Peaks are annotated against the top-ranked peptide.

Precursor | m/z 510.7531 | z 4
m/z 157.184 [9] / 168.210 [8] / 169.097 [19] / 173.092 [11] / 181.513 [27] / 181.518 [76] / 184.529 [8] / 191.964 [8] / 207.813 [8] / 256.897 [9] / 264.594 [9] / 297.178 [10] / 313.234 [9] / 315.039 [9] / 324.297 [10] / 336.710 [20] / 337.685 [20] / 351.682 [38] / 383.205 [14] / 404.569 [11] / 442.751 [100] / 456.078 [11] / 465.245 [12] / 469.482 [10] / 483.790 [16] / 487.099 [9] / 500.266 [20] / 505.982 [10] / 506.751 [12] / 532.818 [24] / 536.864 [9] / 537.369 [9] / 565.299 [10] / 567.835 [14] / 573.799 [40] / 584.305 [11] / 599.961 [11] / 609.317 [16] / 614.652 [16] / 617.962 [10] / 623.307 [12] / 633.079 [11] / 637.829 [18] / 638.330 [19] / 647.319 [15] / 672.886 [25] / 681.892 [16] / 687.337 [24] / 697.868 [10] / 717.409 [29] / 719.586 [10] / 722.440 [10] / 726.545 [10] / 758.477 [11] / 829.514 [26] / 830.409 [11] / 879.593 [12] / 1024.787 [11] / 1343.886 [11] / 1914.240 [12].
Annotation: y5^2 = 336.710, y7^2 = 442.751, y8^2 = 500.266, y9^2 = 573.799, y10^2 = 609.317, y11^2 = 637.829, y15^2 = 830.409, y17^3 = 623.307, b2 = 173.092, y11^2 13C = 638.330
Possible sequences: {"TAAHAGQEGAFDPDDLLRR": 0.90}
Mods: none
Monoisotopic mass: 2038.9821 Da
Error: +0.6 ppm
Explained intensity: 27%
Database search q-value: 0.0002
Protein's organism: Chlamydomonas reinhardtii
Precursor neutral mass: 2038.983 Da

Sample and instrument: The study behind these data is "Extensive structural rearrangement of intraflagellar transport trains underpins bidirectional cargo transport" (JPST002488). The sample is from Chlamydomonas reinhardtii. Sample details: strain: CC-4422 (dhc1b-3, mt+); genotype: dhc1b-3 temperature-sensitive dynein-2 heavy chain mutant; material: cilia; treatment: 34 °C for 10 hours, in situ DSSO cross-linking; medium: Tris-acetate-phosphate (TAP); extract: DSSO cross-linked peptides, size exclusion chromatography fraction; fraction: SEC C4. The enzyme used for digestion was trypsin. Data were collected on Orbitrap Eclipse.